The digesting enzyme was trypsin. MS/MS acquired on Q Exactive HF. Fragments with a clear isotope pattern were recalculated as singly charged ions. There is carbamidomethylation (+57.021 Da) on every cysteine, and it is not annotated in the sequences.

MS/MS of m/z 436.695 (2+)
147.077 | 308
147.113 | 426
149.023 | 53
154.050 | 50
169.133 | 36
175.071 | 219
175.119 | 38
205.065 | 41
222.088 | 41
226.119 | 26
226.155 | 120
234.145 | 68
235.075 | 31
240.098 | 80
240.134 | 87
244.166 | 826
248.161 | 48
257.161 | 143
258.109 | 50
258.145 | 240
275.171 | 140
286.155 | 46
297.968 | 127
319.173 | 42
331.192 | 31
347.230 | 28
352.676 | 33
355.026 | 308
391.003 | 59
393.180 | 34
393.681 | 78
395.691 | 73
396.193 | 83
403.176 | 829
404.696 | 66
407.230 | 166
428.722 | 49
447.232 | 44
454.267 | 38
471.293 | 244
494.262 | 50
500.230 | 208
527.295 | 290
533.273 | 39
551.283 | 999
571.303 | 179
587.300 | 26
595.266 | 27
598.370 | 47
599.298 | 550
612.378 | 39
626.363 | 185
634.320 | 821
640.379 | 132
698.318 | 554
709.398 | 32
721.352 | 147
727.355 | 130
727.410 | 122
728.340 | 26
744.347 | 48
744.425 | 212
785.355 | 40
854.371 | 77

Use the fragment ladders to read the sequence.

The precursor at m/z 436.695, charge 2+, has a neutral mass of 871.375 Da.

y series, reading in from the C-terminus, initial value water plus a proton (19.018):
y1 147.113: +128.095 = K
y2 244.166: +97.053 = P
y3 407.230: +163.064 = Y
y4 494.262: +87.032 = S
y5 551.283: +57.021 = G
y6 698.318: +147.035 = M(+15.99)
y7 785.355: +87.037 = S
Difference between MH+ and the last y ion: 87.03 = S

Answer: the peptide is SSM[+15.9949]GSYPK, with calculated mass 871.375 Da.

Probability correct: 0.99
Ion assignments: 147.08 [a2], 147.11 [y1], 175.07 [b2], 226.16 [y2-H2O], 244.17 [y2], 258.11 [b3-CH4SO], 393.18 [y7²⁺], 404.70 [precursor-CH4SO²⁺], 407.23 [y3], 494.26 [y4], 533.27 [y5-H2O], 551.28 [y5], 634.32 [y6-CH4SO], 698.32 [y6], 721.35 [y7-CH4SO], 785.36 [y7]